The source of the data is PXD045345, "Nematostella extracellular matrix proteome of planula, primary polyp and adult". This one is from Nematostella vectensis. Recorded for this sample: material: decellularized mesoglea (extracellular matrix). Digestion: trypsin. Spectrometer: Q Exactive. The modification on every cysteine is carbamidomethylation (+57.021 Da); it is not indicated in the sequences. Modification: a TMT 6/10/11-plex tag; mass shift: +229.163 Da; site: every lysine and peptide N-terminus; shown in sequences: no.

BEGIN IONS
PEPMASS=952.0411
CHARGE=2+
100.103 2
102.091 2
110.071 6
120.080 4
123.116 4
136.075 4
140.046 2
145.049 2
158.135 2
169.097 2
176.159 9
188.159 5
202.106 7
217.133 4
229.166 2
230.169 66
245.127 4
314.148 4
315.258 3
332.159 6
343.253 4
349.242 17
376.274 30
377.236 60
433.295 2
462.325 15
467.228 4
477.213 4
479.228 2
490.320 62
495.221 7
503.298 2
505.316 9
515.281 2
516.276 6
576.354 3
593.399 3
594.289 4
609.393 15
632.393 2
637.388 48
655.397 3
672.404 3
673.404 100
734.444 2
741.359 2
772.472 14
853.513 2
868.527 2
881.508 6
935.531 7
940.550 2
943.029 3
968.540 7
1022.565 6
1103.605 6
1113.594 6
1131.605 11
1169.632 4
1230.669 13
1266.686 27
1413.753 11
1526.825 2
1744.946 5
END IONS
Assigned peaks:
y1+ +K: 376.274
y2+ +E: 505.316
y3+ +A: 576.354
y4+ +P: 673.404
y5+ +V: 772.472
y6+ +Y: 935.531
y7+ +S: 1022.565
y8+ +F: 1169.632
y9+ +P: 1266.686
y10+ +F: 1413.753
y11+ +I: 1526.825
b1+ +F: 377.236
b2+ +I: 490.320
b3+ +F: 637.388
b4+ +P: 734.444
b5+ +F: 881.508
b6+ +S: 968.540
b7+ +Y: 1131.605
b8+ +V: 1230.669
y4-H2O+: 655.397
b7-H2O+: 1113.594
a1+: 349.242
a2+: 462.325
a3+: 609.393
a5+: 853.513
a6+: 940.550
a7+: 1103.605
precursor-H2O++: 943.029
int PA: 169.097
int FP-CO: 217.133
int FP: 245.127
int PFS-H2O: 314.148
int PFS: 332.159
int FPFS: 479.228
int PFSY: 495.221
int PFSYV: 594.289
F immonium: 120.080
Y immonium: 136.075
tag ion: 230.169
Call: FIFPFSYVPAEK
Match probability: 99%
Mods: only the fixed ones
Formula: C90[13C]8H141N15[15N]2O21
Precursor error: -1.1 ppm
Share of listed intensity explained: 87%
Backbone bonds with an ion: 11 of 11
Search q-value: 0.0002
Protein: C2 domain-containing protein (NEMVEDRAFT_v1g2605, A7T6V2)
Protein's organism: Nematostella vectensis
Residues whose order the peaks leave open: none